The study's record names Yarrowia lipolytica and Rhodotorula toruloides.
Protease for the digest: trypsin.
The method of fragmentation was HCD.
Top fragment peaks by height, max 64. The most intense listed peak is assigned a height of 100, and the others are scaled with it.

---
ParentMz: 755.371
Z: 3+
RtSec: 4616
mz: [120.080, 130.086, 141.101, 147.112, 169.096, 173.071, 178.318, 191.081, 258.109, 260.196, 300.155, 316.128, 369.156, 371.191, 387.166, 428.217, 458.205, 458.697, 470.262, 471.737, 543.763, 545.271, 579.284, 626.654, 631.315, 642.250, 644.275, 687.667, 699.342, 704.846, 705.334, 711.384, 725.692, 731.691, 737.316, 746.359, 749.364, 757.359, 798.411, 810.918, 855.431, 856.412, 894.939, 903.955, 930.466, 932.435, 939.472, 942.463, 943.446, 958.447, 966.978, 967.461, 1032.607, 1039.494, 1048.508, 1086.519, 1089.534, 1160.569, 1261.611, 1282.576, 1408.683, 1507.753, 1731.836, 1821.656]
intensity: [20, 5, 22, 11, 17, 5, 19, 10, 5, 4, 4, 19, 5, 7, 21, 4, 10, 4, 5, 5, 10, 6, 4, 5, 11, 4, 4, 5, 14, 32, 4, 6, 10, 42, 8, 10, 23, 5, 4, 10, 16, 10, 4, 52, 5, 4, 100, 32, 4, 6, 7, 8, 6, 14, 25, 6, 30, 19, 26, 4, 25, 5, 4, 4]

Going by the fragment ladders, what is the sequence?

With m/z 755.371 and charge 3+, the precursor has a neutral mass of 2263.091 Da.

y fragments, read from the C-terminus, starting with one water and one proton (19.018):
y1 147.112: +128.094 = K
y2 260.196: +113.084 = L/I
y? 711.384: +451.188 = a stretch of undetermined residues
y? 798.411: +87.027 = S
y? 855.431: +57.020 = G
y? 942.463: +87.032 = S
y? 1089.534: +147.071 = F
y? 1160.569: +71.035 = A
y? 1261.611: +101.042 = T
y? 1408.683: +147.072 = F
y? 1507.753: +99.070 = V
Whole peptide (MH+) minus the last y ion: 756.35 = a stretch of undetermined residues

b ladder (N-terminus first), start = proton (1.007):
b2 169.096: +168.089 = a gap (could be A + P, in either order)
b? 387.166: +218.070 = a gap (could be A + M(+15.99), or M + S, in either order)
b? 458.205: +71.039 = A
b? 644.275: +186.070 = a gap (could be W, or A + D, or E + G, in either order)
b? 757.359: +113.084 = L/I
b? 856.412: +99.053 = V

Combined: <168.089><218.070>A<186.070>LVFTAFSGS<451.188>LK. These steps give only the mass of each gap. L = Leu or Ile.

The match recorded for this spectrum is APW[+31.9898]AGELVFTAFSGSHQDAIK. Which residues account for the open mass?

Gap 168.089 -> AP (168.090)
Gap 218.070 -> W[+31.9898] (218.069)
Gap 186.070 -> GE (186.064)
Gap 451.188 -> HQDA (451.182)
Calculated mass 2263.091 Da; observed 2263.091 Da.

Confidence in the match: 90%
Explained peaks: 120.080 Imm-F, 130.086 y_1-NH3, 141.101 a_2, 147.112 y_1, 169.096 b_2, 258.109 internal AGE, 260.196 y_2, 300.155 internal GEL, 316.128 internal PW[+31.9898], 369.156 b_3-H2O, 371.191 internal AGEL, 387.166 b_3, 428.217 y_8^2+, 458.205 b_4, 471.737 y_9^2+, 545.271 y_10^2+, 626.654 y_18^3+, 631.315 y_12^2+, 644.275 b_6, 699.342 y_19^3+, 704.846 y_13^2+, 711.384 y_6, 731.691 y_20^3+, 749.364 p-H2O^3+, 757.359 b_7, 798.411 y_7, 810.918 y_15^2+, 855.431 y_8, 856.412 b_8, 894.939 y_17-H2O^2+, 903.955 y_17^2+, 930.466 y_18-H2O^2+, 939.472 y_18^2+, 942.463 y_9, 958.447 b_18-H2O^2+, 1039.494 y_19-H2O^2+, 1048.508 y_19^2+, 1086.519 b_10-H2O, 1089.534 y_10, 1160.569 y_11, 1261.611 y_12, 1408.683 y_13, 1507.753 y_14